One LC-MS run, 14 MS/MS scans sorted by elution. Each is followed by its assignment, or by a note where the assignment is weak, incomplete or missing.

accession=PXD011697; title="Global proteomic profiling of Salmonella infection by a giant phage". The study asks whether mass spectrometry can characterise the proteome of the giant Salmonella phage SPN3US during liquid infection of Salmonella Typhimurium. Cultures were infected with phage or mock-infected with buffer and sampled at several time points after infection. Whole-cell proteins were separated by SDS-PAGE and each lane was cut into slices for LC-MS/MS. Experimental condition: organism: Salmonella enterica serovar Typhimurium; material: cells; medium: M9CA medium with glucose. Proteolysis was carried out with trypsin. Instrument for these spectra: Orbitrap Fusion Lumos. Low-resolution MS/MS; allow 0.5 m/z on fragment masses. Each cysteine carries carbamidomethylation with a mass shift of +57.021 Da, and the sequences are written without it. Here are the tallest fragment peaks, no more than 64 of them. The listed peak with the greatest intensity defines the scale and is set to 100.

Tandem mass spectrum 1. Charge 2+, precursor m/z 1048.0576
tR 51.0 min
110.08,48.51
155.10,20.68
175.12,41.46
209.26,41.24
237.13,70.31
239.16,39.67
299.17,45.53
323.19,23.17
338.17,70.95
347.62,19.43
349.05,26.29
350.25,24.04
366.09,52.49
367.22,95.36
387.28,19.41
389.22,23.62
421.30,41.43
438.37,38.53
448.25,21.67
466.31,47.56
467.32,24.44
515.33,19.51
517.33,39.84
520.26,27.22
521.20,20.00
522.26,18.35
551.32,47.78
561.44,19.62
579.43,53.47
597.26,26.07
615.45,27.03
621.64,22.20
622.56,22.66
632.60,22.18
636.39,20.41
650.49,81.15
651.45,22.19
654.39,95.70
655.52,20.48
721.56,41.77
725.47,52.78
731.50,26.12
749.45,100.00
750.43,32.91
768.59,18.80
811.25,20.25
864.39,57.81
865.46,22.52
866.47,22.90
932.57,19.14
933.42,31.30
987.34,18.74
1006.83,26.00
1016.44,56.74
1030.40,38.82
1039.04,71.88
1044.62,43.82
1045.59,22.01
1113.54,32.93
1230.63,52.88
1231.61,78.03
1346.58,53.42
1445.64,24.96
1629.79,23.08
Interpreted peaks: y1 175.12 | y3 389.22 | y4 517.33 | y5 654.39 | y6 768.59 | y8 1044.62 | y10 1230.63 | b3 367.22 | b4 466.31 | b5 579.43 | b6 650.49 | b7 749.45 | y5-H2O 636.39 | b4-H2O 448.25 | b5-H2O 561.44 | b7-H2O 731.50 | a6 622.56 | b8 or y15++ 864.39 | precursor-H2O++ 1039.04 | Imm-H 110.08 | b6 iso1 651.45 | y5 iso1 655.52 | b7 iso1 750.43 | y8 iso1 1045.59
Rank 1: KTHVLAVN(+0.98)GEIYNHQTLR at M+1
Estimated confidence: highly likely, 85%

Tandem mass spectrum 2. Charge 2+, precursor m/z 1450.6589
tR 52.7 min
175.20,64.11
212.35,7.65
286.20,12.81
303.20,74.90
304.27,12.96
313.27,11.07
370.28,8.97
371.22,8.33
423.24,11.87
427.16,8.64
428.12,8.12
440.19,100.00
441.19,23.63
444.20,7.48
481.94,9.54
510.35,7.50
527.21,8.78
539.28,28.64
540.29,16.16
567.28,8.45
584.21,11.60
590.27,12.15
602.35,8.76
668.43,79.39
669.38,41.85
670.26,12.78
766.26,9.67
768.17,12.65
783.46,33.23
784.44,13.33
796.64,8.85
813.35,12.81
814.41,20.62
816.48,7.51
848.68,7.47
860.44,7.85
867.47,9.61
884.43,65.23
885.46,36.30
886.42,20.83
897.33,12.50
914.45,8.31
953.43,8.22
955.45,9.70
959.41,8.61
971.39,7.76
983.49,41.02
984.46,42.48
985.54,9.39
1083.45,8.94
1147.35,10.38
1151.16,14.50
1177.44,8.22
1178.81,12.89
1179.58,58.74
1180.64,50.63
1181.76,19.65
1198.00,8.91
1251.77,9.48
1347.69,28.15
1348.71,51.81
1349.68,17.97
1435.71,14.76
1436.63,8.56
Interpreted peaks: y1 175.20 | y2 303.20 | y3 440.19 | y4 539.28 | y5 668.43 | y6 783.46 | y7 884.43 | y8 983.49 | y10 1179.58 | y12 1347.69 | y23++ 1178.81 | b5 444.20 | b7 602.35 | b9 813.35 | b10 914.45 | b11 971.39 | y2-NH3 286.20 | y3-NH3 423.24 | y6-NH3 766.26 | y7-NH3 867.47 | b5-NH3 427.16 | b6-H2O 527.21 | b7-H2O 584.21 | b10-NH3 897.33 | b11-H2O 953.43 | y3 iso1 441.19 | y5 iso1 669.38 | y6 iso1 784.44 | y7 iso1 885.46 | y10 iso1 1180.64
Rank 1: VGN(+0.98)GDTGPNTGGM(+15.99)GAYSPAPVVTDEVHQR
Estimated confidence: highly likely, 90%

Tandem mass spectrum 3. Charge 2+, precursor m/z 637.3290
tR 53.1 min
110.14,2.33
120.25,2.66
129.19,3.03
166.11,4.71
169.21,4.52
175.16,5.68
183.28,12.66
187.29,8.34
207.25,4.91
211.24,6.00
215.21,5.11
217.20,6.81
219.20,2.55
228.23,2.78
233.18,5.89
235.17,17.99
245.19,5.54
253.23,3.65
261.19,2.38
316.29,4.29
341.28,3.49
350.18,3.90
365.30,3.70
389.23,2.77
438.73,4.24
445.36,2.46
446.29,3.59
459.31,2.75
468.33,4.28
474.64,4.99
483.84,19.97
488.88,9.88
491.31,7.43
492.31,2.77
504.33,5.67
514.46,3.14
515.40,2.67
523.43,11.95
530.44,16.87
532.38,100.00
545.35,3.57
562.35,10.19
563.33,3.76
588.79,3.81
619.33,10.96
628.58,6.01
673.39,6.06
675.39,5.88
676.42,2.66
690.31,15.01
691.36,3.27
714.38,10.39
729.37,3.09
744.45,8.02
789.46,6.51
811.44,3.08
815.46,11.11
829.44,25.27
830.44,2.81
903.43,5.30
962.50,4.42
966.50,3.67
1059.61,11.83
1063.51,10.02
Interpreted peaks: y1 175.16 | y4 446.29 | y5 545.35 | y6 673.39 | y7 744.45 | y8 815.46 | y9 962.50 | y10 1059.61 | b2 215.21 | b4 459.31 | b7 729.37 | b8-NH3 811.44 | a2 187.29 | b5 or y10++ 530.44 | Imm-F 120.25
Rank 1: (+26.02)-STPFAAQVAAER
Estimated confidence: highly likely, 85%

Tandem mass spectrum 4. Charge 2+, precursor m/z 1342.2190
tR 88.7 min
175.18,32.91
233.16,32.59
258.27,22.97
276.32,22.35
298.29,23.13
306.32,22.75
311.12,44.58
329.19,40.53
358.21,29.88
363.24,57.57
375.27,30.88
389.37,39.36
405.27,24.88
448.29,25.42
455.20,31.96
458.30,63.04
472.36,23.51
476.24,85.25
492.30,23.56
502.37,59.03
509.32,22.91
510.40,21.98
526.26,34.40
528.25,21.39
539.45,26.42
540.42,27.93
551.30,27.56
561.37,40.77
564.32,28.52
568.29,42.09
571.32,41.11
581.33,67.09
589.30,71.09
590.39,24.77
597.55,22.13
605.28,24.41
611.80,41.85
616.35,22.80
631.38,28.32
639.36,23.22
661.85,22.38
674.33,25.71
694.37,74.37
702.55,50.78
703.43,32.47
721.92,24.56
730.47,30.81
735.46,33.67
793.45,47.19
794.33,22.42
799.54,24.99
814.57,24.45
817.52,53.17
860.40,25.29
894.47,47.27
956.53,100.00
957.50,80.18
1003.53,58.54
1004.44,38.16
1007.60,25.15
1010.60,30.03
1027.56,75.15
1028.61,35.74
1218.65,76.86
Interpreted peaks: y2 276.32 | y3 389.37 | y4 502.37 | y5 631.38 | y7 860.40 | b4 405.27 | b5 476.24 | b6 589.30 | b7 702.55 | b8 817.52 | y2-H2O 258.27 | b5-H2O 458.30 | b6-H2O 571.32 | b8-H2O 799.54 | a5 448.29 | b6 iso1 590.39
Rank 1: HGPLALIDAEMPVIVVAPNN(+0.98)ELLEK
Estimated confidence: more likely than not, 70%
Next best: HGPLALIDAEMPVIVVAPN(+0.98)NELLEK (less likely, 15%)
The doubt is over which residue is modified.

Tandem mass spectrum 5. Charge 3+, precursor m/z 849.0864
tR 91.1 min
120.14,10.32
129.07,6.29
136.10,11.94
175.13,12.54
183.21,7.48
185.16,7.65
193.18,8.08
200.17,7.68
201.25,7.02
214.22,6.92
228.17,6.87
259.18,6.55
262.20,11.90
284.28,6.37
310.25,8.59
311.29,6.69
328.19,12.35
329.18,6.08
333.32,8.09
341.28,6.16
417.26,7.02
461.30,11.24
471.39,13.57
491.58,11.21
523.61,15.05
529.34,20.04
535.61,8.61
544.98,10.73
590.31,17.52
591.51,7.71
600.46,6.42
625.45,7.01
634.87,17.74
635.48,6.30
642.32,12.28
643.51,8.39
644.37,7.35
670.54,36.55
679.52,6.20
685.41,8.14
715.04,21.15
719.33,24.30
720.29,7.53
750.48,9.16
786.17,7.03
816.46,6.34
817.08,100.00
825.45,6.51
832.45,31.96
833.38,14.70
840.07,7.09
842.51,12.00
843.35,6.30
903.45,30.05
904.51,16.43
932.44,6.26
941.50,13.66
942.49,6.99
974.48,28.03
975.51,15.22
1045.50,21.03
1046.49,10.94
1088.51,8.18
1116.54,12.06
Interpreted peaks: y1 175.13 | y2 262.20 | y3 333.32 | y4 461.30 | y5 590.31 | y6 719.33 | y7 832.45 | y8 903.45 | y9 974.48 | y10 1045.50 | y11 1116.54 | b6 642.32 | b8 842.51 | b9 941.50 | b9++ 471.39 | b13++ 679.52 | b14++ 715.04 | b15++ 750.48 | b8-NH3 825.45 | b12-H2O++ 634.87 | b13-H2O++ 670.54 | y5 iso1 591.51 | y6 iso1 720.29 | y7 iso1 833.38 | b8 iso1 843.35 | y8 iso1 904.51 | b9 iso1 942.49 | y9 iso1 975.51 | y10 iso1 1046.49
Rank 1: VTQQNASLVEESAAAAAALEEQASR at M+1
Estimated confidence: highly likely, 85%

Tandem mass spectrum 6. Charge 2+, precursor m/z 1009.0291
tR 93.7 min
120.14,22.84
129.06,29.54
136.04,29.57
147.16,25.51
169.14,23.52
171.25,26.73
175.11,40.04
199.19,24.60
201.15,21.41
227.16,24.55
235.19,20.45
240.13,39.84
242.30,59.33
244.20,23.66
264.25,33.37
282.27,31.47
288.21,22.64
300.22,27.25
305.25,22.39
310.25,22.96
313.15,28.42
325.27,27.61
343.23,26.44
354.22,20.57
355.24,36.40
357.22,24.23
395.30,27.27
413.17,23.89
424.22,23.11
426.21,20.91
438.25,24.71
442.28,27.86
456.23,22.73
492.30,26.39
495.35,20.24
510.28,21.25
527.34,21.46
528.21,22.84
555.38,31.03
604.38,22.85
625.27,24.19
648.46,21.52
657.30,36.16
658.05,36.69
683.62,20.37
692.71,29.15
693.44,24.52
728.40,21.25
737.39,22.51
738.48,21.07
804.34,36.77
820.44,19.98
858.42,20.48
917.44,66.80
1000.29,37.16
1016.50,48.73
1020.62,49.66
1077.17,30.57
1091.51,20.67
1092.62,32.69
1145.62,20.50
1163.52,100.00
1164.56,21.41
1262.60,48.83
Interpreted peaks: y1 175.11 | y6 804.34 | y7 917.44 | y8 1016.50 | y9 1163.52 | y10 1262.60 | b2 300.22 | b3 413.17 | b4 528.21 | b4-H2O 510.28 | b5-NH3 625.27 | b6-H2O 737.39 | precursor-H2O++ 1000.29 | Imm-F 120.14 | y9 iso1 1164.56
Rank 1: (+42.01)-EKLDNLVFVINCNLQR
Estimated confidence: more likely than not, 70%
Next best: EK(+42.01)LDNLVFVINCNLQR (less likely, 5%)
The doubt is over which residue is modified.

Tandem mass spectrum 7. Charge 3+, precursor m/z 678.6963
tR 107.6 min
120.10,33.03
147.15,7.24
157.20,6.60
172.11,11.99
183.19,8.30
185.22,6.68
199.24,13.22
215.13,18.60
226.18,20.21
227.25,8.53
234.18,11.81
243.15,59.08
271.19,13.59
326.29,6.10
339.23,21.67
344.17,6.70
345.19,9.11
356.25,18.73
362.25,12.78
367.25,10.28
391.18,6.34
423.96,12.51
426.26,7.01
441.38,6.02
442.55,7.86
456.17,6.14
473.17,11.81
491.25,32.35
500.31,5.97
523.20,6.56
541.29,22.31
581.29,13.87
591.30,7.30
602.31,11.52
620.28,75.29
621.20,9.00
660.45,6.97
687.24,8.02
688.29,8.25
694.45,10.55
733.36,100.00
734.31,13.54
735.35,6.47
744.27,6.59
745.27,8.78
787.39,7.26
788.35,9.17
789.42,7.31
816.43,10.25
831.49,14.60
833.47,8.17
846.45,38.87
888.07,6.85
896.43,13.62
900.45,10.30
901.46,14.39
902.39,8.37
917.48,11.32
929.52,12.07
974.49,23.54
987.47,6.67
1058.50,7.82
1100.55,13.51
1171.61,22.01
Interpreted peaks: y1 147.15 | y2 234.18 | y3 362.25 | y4 491.25 | y5 620.28 | y6 733.36 | y6++ 367.25 | y7 846.45 | y7++ 423.96 | y8 917.48 | y9 974.49 | b2 243.15 | b3 356.25 | b9 1058.50 | y3-H2O 344.17 | y3-NH3 345.19 | y4-H2O 473.17 | y5-H2O 602.31 | a2 215.13 | y8-NH3 or b16++ 900.45 | Imm-F 120.10 | y5 iso1 621.20 | y6 iso1 734.31
Rank 1: LELPTLEDFGALLEEQSK at M+2
Estimated confidence: highly likely, 90%

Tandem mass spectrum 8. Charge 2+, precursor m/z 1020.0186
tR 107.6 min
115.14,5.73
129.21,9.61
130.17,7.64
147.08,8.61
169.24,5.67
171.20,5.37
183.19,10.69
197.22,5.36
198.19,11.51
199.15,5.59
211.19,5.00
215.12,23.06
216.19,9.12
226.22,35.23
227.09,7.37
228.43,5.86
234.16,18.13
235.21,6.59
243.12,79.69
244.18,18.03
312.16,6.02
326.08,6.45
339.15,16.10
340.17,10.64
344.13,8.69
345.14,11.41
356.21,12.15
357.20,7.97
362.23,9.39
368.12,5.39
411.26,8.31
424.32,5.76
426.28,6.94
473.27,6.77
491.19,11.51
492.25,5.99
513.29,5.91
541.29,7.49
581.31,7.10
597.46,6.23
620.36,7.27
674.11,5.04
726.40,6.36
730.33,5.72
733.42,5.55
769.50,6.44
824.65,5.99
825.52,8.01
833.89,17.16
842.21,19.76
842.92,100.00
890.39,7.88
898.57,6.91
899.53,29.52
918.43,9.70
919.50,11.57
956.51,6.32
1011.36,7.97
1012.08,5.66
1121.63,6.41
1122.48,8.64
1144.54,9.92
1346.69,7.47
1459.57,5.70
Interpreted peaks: no assignments
Rank 1: no peptide assigned

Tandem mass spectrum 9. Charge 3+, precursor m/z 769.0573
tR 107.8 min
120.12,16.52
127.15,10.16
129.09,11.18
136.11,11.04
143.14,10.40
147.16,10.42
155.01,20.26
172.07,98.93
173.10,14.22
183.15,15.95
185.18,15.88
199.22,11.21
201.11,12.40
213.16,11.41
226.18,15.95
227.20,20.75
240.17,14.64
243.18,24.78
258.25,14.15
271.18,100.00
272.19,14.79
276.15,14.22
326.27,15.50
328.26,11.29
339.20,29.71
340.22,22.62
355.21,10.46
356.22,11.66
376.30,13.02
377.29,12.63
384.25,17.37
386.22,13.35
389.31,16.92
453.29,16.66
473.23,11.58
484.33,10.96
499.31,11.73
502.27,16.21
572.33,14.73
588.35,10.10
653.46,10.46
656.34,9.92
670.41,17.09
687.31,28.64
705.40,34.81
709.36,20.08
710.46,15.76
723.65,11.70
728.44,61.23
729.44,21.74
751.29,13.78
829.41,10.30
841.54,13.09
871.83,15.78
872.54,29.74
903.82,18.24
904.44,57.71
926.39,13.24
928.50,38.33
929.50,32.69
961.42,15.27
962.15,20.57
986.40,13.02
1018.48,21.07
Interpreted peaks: y1 147.16 | y2 276.15 | y3 389.31 | y4 502.27 | y6 728.44 | y7 841.54 | y8 928.50 | y16++ 904.44 | y17++ 961.42 | y18++ 1018.48 | b2 172.07 | b3 271.18 | b4 384.25 | b5 499.31 | b7 709.36 | y1-H2O 129.09 | y4-H2O 484.33 | b2-NH3 155.01 | a3 243.18 | y6 iso1 729.44
Rank 1: GNVIDPLDM(+15.99)VDGISLPELLEK with a sodium ion in place of a proton (+21.982 Da); the site is not settled
Estimated confidence: highly likely, 90%

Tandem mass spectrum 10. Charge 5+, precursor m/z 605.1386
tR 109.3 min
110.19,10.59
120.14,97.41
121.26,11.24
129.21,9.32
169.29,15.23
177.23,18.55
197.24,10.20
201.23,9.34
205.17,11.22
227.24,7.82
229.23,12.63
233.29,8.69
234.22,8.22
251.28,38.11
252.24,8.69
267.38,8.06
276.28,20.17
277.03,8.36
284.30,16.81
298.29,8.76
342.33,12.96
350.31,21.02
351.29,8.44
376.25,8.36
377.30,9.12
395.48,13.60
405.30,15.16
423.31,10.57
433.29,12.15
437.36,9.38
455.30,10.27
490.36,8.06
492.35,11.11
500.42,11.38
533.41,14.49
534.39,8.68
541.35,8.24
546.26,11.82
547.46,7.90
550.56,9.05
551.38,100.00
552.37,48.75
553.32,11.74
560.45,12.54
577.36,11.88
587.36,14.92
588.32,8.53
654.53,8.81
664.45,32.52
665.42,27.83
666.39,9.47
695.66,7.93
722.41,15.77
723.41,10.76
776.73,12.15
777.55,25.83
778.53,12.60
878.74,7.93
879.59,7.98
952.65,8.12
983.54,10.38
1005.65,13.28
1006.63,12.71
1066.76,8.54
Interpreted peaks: y2 284.30 | y5 551.38 | y6 664.45 | y7 777.55 | y9 1005.65 | b2 251.28 | b3 350.31 | b7 722.41 | b15++ 776.73 | b17++ 878.74 | y5-H2O 533.41 | b13-H2O++ 695.66 | Imm-H 110.19 | Imm-F 120.14 | y5 iso1 552.37 | y7 iso1 778.53
Rank 1: LHVSLDGIM(+15.99)KPVTSGFGFIDLIIPGLHK at M+1
Estimated confidence: almost certain, 98%

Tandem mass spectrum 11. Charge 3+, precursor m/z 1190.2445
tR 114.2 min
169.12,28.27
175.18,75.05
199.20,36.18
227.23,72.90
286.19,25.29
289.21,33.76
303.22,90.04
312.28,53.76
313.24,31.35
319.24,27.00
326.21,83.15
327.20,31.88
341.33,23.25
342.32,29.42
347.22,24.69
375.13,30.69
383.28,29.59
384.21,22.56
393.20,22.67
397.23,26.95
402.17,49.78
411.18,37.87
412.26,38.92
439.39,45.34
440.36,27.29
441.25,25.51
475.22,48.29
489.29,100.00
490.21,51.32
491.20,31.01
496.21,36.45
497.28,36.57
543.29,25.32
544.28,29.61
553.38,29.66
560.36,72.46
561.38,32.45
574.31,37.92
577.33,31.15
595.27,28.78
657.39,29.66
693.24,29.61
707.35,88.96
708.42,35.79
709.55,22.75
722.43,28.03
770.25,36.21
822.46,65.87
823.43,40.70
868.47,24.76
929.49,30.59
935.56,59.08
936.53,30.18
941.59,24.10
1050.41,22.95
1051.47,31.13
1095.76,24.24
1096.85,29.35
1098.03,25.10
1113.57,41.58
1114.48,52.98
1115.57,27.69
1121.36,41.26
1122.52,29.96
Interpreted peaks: y1 175.18 | y2 303.22 | y3 402.17 | y4 489.29 | y5 560.36 | y6 707.35 | y7 822.46 | y8 935.56 | y23++ 1114.48 | b11 1113.57 | b3-H2O 326.21 | b6-H2O 553.38 | b9-H2O 868.47 | y2-NH3 or b6++ 286.19 | y5-NH3 or a6 543.29 | y5 iso1 561.38 | y6 iso1 708.42 | y7 iso1 823.43 | y8 iso1 936.53
Rank 1: MIVLGGPAM(+15.99)NIGLGGGAASSMASGQSDADLDFASVQR at M+1
Estimated confidence: more likely than not, 75%
Next best: MIVLGGPAMNIGLGGGAASSM(+15.99)ASGQSDADLDFASVQR at M+1 (less likely, 10%)
The doubt is over which residue is modified.

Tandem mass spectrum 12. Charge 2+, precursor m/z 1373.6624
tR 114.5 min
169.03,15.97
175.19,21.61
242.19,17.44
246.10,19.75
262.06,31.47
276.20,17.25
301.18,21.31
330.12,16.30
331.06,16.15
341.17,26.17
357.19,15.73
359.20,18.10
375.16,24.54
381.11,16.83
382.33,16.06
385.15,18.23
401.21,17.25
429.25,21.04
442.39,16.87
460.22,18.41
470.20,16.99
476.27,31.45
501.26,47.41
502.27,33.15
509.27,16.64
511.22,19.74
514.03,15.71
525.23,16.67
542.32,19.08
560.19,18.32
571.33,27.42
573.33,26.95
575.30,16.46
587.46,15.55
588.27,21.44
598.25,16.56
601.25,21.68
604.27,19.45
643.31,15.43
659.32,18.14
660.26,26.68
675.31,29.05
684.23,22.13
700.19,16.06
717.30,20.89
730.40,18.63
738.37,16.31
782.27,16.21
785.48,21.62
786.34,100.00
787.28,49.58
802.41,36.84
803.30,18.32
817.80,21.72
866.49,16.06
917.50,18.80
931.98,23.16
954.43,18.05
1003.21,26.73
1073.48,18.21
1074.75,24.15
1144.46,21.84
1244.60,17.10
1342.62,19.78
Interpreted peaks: y1 175.19 | y2 276.20 | y6 730.40 | y9 1003.21 | y12 1244.60 | b2 262.06 | b3 375.16 | b4 476.27 | b6 604.27 | b7 675.31 | b3-H2O 357.19 | b8-NH3 786.34 | b9-NH3 917.50 | b8-H2O or y15++ 785.48
Rank 1: NM(+15.99)ITGAAQMDGAILVVAATDGPMPQ(+0.98)TR
Estimated confidence: more likely than not, 70%
Next best: NM(+15.99)ITGAAQ(+0.98)MDGAILVVAATDGPMPQTR (less likely, 15%)
The doubt is over which residue is modified.

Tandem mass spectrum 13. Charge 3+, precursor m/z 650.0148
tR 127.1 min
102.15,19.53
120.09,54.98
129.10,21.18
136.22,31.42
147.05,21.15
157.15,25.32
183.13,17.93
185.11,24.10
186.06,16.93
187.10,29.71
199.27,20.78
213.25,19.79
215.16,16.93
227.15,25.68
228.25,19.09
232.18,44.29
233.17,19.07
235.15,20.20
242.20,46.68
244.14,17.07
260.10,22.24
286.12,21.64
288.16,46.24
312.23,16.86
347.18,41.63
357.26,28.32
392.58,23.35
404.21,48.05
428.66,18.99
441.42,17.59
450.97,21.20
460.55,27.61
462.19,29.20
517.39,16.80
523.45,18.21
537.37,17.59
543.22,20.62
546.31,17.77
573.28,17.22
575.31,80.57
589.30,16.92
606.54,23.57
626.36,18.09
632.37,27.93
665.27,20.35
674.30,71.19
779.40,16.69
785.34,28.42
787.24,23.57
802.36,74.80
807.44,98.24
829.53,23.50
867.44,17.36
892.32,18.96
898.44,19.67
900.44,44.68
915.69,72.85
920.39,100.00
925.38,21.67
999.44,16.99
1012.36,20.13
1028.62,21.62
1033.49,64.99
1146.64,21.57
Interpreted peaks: y2 232.18 | y3 347.18 | y4 462.19 | y5 575.31 | y5++ 288.16 | y6 674.30 | y7 802.36 | y8 915.69 | y9 1028.62 | b2 235.15 | b5 546.31 | b7 807.44 | b7++ 404.21 | b8 920.39 | b9 1033.49 | b9++ 517.39 | b10 1146.64 | y1-H2O 157.15 | y2-NH3 215.16 | y7-NH3 785.34 | y8-NH3 898.44 | a7 779.40 | Imm-F 120.09
Rank 1: (+26.02)-AHPDVFNILLQVLDDGR
Estimated confidence: about even, 40%

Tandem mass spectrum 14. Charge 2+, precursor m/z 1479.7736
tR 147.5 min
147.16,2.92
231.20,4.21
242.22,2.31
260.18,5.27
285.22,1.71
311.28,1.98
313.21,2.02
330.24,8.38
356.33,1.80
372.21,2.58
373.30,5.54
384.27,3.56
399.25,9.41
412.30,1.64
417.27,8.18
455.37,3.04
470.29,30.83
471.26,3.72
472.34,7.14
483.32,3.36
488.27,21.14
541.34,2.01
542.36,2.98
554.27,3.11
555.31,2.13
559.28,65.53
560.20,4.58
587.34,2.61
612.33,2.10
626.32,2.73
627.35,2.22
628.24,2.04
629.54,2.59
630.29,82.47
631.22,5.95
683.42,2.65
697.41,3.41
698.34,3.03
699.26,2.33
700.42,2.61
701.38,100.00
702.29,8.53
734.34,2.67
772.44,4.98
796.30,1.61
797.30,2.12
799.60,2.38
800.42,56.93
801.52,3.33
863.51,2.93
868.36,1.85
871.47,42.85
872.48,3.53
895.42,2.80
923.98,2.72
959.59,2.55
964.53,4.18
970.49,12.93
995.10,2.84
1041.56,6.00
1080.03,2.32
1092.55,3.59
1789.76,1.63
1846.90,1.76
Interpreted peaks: y1 147.16 | y2 260.18 | y3 373.30 | y4 472.34 | y5 587.34 | y6 734.34 | y7 863.51 | y8 964.53 | y9 1092.55 | y16++ 895.42 | y17 1846.90 | y17++ 923.98 | y18++ 959.59 | y19++ 995.10 | y21++ 1080.03 | b2 231.20 | b3 330.24 | b4 417.27 | b5 488.27 | b6 559.28 | b7 630.29 | b8 701.38 | b9 800.42 | b10 871.47 | b11 970.49 | b12 1041.56 | y2-H2O 242.22 | y3-NH3 356.33 | y4-NH3 455.37 | b4-H2O 399.25 | b5-H2O 470.29 | b6-H2O 541.34 | b7-H2O 612.33 | b8-H2O 683.42 | a9 772.44 | b6 iso1 560.20 | b7 iso1 631.22 | b8 iso1 702.29 | b9 iso1 801.52 | b10 iso1 872.48
Rank 1: (+26.02)-FGVSAAAAVAVAAGPAEAAEEKTEFDVILK
Estimated confidence: highly likely, 90%